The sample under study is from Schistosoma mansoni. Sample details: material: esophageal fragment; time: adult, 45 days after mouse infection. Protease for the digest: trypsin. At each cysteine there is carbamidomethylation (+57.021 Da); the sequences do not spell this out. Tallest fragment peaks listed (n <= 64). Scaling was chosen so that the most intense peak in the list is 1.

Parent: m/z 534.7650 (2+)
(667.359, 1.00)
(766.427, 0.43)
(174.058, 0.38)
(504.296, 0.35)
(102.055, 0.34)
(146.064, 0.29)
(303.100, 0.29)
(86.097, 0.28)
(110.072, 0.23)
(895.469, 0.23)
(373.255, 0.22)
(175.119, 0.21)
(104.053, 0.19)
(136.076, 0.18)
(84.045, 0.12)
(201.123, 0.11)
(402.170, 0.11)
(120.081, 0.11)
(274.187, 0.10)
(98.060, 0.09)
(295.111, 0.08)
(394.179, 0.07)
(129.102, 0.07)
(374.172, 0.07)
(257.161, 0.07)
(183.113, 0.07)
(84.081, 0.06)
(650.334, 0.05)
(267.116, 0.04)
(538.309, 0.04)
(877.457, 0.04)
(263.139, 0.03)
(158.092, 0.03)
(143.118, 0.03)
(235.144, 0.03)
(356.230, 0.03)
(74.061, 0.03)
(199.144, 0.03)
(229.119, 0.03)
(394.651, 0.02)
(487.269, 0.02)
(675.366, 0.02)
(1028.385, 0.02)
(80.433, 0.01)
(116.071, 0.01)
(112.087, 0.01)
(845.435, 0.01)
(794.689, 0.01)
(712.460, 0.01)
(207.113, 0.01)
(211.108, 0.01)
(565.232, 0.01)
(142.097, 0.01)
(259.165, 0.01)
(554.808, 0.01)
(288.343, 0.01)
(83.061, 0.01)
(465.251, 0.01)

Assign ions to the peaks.
84.045 is E-H2O immonium, 102.055 is E immonium, 104.053 is M immonium, 112.087 is R-NH3 immonium, 136.076 is Y immonium, 146.064 is a_1, 158.092 is y_1-NH3, 174.058 is b_1, 175.119 is y_1, 199.144 is int VV, 201.123 is int EV-CO, 211.108 is int EV-H2O, 229.119 is int EV, 235.144 is int VY-CO, 257.161 is y_2-NH3, 263.139 is int VY, 267.116 is int YM-CO, 274.187 is y_2, 295.111 is int YM, 303.100 is b_2, 356.230 is y_3-NH3, 373.255 is y_3, 374.172 is a_3, 394.179 is int VYM, 402.170 is b_3, 487.269 is y_4-NH3, 504.296 is y_4, 565.232 is b_4, 650.334 is y_5-NH3, 667.359 is y_5, 766.427 is y_6, 877.457 is y_7-H2O, 895.469 is y_7

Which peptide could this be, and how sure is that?
1) (+42.01)-MEVYMVVR: very strong

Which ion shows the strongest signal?
The ion observed at m/z 667.359 is y_5. It represents the last 5 residues (YMVVR), charge 1+.

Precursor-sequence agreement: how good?
m/z (calc) = 534.7645; error = +1.0 ppm.

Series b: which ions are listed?
b1, b2, b3 and b4.

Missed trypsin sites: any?
No site was missed.